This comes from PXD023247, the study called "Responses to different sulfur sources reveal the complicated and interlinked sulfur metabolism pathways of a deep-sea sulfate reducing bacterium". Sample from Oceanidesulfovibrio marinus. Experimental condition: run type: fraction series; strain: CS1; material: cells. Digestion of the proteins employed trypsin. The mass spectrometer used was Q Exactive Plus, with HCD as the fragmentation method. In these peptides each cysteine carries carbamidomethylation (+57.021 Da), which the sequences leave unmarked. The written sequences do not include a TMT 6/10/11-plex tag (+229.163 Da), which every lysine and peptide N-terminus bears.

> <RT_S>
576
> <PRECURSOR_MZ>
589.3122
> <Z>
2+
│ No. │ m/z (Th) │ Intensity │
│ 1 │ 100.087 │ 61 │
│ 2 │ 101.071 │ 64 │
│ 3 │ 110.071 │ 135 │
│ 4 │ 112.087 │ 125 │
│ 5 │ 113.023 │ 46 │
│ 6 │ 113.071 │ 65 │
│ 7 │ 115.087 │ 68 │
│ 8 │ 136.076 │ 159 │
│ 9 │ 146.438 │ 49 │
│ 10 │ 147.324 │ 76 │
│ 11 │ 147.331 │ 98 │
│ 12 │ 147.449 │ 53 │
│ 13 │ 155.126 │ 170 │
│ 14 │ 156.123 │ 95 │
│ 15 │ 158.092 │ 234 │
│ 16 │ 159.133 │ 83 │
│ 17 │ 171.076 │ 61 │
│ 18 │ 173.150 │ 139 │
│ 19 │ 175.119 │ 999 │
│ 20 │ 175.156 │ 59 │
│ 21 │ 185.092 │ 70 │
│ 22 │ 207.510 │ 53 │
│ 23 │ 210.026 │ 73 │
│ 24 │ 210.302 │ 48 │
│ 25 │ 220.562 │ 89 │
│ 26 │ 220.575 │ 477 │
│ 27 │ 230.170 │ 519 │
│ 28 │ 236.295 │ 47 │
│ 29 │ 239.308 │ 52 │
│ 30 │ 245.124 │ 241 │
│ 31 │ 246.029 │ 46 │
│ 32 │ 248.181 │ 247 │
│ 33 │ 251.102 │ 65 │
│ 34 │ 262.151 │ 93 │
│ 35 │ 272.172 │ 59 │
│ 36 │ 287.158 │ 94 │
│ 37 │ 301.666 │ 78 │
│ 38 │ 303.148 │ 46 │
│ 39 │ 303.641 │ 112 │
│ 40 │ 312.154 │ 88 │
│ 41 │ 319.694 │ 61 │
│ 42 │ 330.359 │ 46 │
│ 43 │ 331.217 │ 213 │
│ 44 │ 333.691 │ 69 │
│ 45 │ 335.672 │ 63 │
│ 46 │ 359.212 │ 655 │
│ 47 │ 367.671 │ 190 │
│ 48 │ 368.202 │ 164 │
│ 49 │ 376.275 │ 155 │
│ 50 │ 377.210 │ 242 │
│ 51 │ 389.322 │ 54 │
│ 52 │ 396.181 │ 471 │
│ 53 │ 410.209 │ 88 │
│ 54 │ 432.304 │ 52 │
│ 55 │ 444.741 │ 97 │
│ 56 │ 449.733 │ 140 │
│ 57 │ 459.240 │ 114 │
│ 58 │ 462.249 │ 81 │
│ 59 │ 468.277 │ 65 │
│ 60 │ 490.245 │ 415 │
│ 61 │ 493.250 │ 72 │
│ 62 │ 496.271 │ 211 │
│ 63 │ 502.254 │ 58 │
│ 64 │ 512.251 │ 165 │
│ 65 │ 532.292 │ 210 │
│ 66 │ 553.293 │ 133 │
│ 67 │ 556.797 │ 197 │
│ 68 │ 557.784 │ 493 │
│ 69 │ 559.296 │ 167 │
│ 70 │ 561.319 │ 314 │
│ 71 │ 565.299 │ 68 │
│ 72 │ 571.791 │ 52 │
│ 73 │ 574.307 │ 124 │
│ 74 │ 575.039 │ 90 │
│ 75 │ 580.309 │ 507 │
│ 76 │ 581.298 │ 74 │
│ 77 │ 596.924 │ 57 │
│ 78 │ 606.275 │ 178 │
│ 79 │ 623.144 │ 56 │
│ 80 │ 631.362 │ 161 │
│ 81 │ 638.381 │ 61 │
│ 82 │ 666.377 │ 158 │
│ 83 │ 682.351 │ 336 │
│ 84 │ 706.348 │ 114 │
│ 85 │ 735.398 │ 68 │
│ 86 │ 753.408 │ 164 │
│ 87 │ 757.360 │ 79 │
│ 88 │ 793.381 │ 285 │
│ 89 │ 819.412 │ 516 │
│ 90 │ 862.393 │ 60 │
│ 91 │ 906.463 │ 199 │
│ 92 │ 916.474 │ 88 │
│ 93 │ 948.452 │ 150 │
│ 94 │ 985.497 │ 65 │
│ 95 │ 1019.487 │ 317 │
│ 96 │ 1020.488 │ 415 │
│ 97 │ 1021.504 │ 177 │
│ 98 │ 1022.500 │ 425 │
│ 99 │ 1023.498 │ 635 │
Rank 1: EHGLSYSR
Est. probability: 99%
Modified residues: only the fixed ones; Error: +0.7 ppm; Bond coverage: 7 of 7; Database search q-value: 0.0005; Protein's organism: Oceanidesulfovibrio marinus; Precursor neutral mass: 1176.610 Da; Order taken from the database: none
Identified fragments:
y1	175.119
b1	359.212
whole tag	230.170
y7	819.412
p-H2O²⁺	580.309
y6	682.351
b5²⁺	377.210
y2-NH3	245.124
y1-NH3	158.092
a1	331.217
b2	496.271
y4	512.251
b5-H2O²⁺	368.202
b5	753.408
immonium Y	136.076
b4	666.377
b6-H2O²⁺	449.733
immonium H	110.071
b3	553.293
immonium R-NH3	112.087
y2	262.151
b6	916.474
y7²⁺	410.209
b7-H2O²⁺	493.250
b4²⁺	333.691
b5-H2O	735.398
a2	468.277
b7-H2O	985.497
a4	638.381
b7²⁺	502.254